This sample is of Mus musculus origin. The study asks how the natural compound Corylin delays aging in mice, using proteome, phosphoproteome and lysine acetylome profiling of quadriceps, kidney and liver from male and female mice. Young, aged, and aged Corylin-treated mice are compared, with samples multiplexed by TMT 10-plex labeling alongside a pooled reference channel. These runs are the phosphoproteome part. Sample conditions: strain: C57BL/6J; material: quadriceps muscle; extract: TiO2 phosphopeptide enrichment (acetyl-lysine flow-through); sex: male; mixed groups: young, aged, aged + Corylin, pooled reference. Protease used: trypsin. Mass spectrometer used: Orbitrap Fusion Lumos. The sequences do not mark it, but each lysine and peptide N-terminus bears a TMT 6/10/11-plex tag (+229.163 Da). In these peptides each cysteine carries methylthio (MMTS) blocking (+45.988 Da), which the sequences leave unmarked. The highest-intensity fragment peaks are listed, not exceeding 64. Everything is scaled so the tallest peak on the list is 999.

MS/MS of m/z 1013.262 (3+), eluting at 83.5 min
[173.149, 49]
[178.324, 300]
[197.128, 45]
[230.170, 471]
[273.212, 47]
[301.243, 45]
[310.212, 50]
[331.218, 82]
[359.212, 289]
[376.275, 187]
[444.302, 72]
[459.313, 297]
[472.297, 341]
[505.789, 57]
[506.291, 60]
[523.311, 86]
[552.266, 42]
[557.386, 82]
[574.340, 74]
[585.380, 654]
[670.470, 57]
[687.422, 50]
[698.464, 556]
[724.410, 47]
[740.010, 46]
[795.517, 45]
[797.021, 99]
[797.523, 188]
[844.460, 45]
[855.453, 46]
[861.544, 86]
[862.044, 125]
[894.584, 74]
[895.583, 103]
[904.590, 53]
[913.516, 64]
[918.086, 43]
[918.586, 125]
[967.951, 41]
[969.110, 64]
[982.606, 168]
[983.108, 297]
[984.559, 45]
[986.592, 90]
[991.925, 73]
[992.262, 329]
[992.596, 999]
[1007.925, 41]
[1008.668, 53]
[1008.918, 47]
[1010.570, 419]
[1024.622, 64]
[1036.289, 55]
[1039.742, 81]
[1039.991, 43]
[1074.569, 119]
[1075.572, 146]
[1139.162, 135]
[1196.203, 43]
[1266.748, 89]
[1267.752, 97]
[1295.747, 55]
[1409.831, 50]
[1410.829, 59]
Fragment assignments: 376.275 [y1 +K] | 523.311 [y2 +M[+15.9949]] | 1074.569 [y7] | 359.212 [b1 +E] | 472.297 [b2 +L] | 585.380 [b3 +L] | 698.464 [b4 +L] | 795.517 [b5 +P] | 894.584 [b6 +V] | 797.021 [b10²⁺] | 861.544 [b11²⁺ +Q[+0.9840]] | 918.086 [b12²⁺ +L] | 982.606 [b13²⁺ +E] | 459.313 [y2-CH4SO] | 574.340 [y3-CH4SO] | 687.422 [y4-CH4SO] | 913.516 [y6-CH4SO] | 1010.570 [y7-CH4SO] | 331.218 [a1] | 444.302 [a2] | 557.386 [a3] | 670.470 [a4] | 991.925 [precursor-CH4SO³⁺] | 310.212 [internal-LPV] | 552.266 [internal-PPEID] | 895.583 [internal-PVLIKD] | 230.170 [cleaved tag] | 797.523 [b10²⁺ iso1] | 862.044 [b11²⁺ iso1] | 983.108 [b13²⁺ iso1] | 1075.572 [y7 iso1]
Likeliest peptide: ELLLPVLIKDQ[+0.9840]LEPPEIDM[+15.9949]K - 0.75